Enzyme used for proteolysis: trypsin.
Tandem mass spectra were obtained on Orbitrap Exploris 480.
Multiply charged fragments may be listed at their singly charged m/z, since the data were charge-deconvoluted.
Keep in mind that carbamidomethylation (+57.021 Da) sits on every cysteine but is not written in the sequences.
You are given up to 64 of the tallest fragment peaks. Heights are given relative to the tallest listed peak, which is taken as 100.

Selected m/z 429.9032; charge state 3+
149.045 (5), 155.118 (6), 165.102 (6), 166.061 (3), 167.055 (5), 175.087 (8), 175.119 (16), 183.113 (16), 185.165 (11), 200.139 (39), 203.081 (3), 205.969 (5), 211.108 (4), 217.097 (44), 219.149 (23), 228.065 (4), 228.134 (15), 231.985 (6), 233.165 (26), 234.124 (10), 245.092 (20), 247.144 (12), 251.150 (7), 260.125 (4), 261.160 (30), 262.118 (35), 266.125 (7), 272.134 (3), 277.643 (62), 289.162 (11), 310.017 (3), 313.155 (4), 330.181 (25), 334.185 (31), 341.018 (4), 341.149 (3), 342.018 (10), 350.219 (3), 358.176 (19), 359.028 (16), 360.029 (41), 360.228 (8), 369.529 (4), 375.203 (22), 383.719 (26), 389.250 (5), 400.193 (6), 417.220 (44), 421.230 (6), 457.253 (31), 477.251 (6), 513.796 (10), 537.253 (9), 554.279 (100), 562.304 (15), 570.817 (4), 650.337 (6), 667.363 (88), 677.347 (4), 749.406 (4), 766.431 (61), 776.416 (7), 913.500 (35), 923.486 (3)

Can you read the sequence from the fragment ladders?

The uncharged mass of the precursor at m/z 429.9032 (3+) is 1286.688 Da.

With water plus a proton (19.018) as the starting point, the y ladder from the C-terminus reads:
y1 175.119: +156.101 = R
y2 289.162: +114.043 = N
y3 417.220: +128.058 = Q
y4 554.279: +137.059 = H
y5 667.363: +113.084 = L/I
y6 766.431: +99.068 = V
y7 913.500: +147.069 = F
Delta (MH+ - last y): 374.20 = a gap, left open

For the b series, read from the N-terminus and start from a proton (1.007):
b2 262.118: +261.111 = a gap that fits F + N (order open)
b3 375.203: +113.085 = L/I

So far the sequence reads [gap 261.111]LFVLHQNR, with masses in place of the unread parts. L = Leu or Ile.

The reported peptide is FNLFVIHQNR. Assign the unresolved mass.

FN weighs 261.111, for the gap of 261.111.
The peptide's calculated mass is 1286.688 Da.

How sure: firm
Peak labels:
mz,ion
175.12,y1
200.14,internal NL-CO
219.15,internal FV-CO
228.13,internal NL
233.17,internal LF-CO
234.12,a2
245.09,b2-NH3
247.14,internal FV
251.15,internal IH
261.16,internal LF
262.12,b2
266.13,internal HQ
272.13,y2-NH3
277.64,y4 2+
289.16,y2
334.19,y5 2+
350.22,internal VIH
358.18,b3-NH3
360.23,internal LFV
375.20,b3
383.72,y6 2+
400.19,y3-NH3
417.22,y3
457.25,y7 2+
513.80,y8 2+
537.25,y4-NH3
554.28,y4
562.30,y9-NH3 2+
570.82,y9 2+
650.34,y5-NH3
667.36,y5
749.41,y6-NH3
766.43,y6
913.50,y7